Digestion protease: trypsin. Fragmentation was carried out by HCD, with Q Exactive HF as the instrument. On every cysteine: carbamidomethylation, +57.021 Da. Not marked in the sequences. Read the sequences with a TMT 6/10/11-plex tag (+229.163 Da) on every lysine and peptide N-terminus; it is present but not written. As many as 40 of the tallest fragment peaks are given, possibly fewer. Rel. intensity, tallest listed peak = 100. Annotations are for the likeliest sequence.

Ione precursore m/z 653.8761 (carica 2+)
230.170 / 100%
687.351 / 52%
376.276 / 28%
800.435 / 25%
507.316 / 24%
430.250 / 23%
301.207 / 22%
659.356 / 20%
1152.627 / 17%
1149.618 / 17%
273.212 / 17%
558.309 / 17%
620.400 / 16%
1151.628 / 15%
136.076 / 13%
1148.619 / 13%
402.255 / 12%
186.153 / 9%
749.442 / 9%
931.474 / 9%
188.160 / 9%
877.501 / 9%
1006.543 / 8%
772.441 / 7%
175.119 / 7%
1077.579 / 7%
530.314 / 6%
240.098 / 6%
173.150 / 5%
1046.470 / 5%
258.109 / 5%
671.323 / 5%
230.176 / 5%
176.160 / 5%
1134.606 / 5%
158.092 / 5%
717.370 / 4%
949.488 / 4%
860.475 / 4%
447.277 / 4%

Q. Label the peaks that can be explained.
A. y1 = 376.276; y2 = 507.316; y3 = 620.400; y4 = 749.442; y5 = 877.501; y6 = 1006.543; b1 = 301.207; b2 = 430.250; b3 = 558.309; b4 = 687.351; b5 = 800.435; b6 = 931.474; y5-NH3 = 860.475; a1 = 273.212; a2 = 402.255; a3 = 530.314; a4 = 659.356; a5 = 772.441; int. EQ-H2O = 240.098; int. EQ = 258.109; intact tag = 230.170

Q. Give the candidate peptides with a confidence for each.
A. AEQEIMK (confidence 99%)

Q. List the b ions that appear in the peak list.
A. b1, b2, b3, b4, b5 and b6.

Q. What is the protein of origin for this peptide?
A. Insulin-like growth factor 2 mRNA-binding protein 1 (IGF2BP1, Q9NZI8), residues 339 to 345.